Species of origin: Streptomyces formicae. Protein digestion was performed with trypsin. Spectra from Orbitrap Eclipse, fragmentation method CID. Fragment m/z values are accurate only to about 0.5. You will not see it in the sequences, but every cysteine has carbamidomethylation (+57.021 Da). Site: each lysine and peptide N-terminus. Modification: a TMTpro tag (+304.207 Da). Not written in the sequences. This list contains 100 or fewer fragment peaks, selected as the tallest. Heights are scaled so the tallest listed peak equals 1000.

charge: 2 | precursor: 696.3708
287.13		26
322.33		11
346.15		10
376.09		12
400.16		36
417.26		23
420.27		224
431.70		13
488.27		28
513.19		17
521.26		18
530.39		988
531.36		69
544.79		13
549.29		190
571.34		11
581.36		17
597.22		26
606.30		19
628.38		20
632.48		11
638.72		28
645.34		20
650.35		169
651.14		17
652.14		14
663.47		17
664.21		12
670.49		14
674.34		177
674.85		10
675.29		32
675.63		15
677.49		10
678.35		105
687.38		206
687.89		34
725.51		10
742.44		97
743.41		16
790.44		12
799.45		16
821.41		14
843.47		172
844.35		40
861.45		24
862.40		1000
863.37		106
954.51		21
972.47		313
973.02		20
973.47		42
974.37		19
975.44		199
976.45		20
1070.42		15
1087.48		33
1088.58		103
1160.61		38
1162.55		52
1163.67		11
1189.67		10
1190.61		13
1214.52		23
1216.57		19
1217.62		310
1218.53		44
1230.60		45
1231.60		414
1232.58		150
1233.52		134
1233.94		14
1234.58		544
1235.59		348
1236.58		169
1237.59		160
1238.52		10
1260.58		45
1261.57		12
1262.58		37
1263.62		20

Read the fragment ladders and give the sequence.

Given a precursor m/z of 696.3708 and a charge of 2+, the neutral mass equals 1390.727 Da.

Series: y; read from: C-terminus; start: water plus a proton (19.018):
y(n) 417.26: +398.24 = a gap (residues unknown)
y(n) 530.39: +113.13 = L/I
y(n) 645.34: +114.95 = D
y(n) 742.44: +97.10 = P
y(n) 843.47: +101.03 = T
y(n) 972.47: +129.00 = E
Delta (MH+ - last y): 419.26 = D with the terminal +304.21

From the N-terminus, the b series, with one proton (1.007) as its origin:
b1 420.27: +419.26 = D with the terminal +304.21
b2 549.29: +129.02 = E
b3 650.35: +101.06 = T
b5 862.40: +212.05 = perhaps D + P, or L/I + V (order unknown)
b6 975.44: +113.04 = L/I
b7 1088.58: +113.14 = L/I
b8 1217.62: +129.04 = E
From: last b ion; to: whole peptide (MH+ - H2O); difference: 156.10 = R

Match = DETPDILER, mass (calc.) = 1390.726 Da. The masses do not tell L from I, so that choice is not read from the ladders.

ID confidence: 99%
Matched peaks:
287.13: y2-NH3
400.16: y3-NH3
417.26: y3
420.27: b1
530.39: y4
549.29: b2
628.38: y5-NH3
645.34: y5
650.35: b3
687.38: precursor-H2O++
742.44: y6
743.41: y6 isotope
843.47: y7
862.40: b5
863.37: b5 isotope
954.51: y8-H2O
972.47: y8
975.44: b6
976.45: b6 isotope
1088.58: b7
1217.62: b8
1218.53: b8 isotope